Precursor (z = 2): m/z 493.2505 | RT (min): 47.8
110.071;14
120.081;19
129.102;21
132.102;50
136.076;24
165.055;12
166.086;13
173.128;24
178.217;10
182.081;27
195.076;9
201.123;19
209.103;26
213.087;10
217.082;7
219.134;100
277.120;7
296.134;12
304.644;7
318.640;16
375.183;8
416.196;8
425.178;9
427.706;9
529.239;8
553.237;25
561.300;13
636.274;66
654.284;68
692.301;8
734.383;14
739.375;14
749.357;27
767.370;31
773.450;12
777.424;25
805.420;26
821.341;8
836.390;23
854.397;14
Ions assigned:
110.071 → imm(H)
132.102 → y1
201.123 → y2-18
209.103 → b2
217.082 → SE internal
219.134 → y2
277.120 → b5(2+)
296.134 → b3
318.640 → b6-18(2+)
375.183 → b7-18(2+)
425.178 → b4
427.706 → b8(2+)
553.237 → b5
636.274 → b6-18
654.284 → b6
739.375 → a7
749.357 → b7-18
767.370 → b7
836.390 → b8-18
854.397 → b8
Proposed peptide: AHSEQTLSL - near certain
Modified residues: none
Molecular formula: C41H68N12O16
Theoretical neutral mass: 984.4876 Da
Share of listed intensity explained: 65%
Bond coverage: 7 of 8
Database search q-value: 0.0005
Observed mass: 984.486 Da
Order taken from the database: A1-H2

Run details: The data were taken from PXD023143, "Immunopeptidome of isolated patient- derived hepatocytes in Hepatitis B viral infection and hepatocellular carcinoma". Source species: Homo sapiens. Conditions of this sample: extract: HLA-I bound peptides (immunoprecipitation). Keep in mind that nobody digested this sample with a protease before measuring it. The instrument was Orbitrap Fusion Lumos, and the fragmentation method was HCD.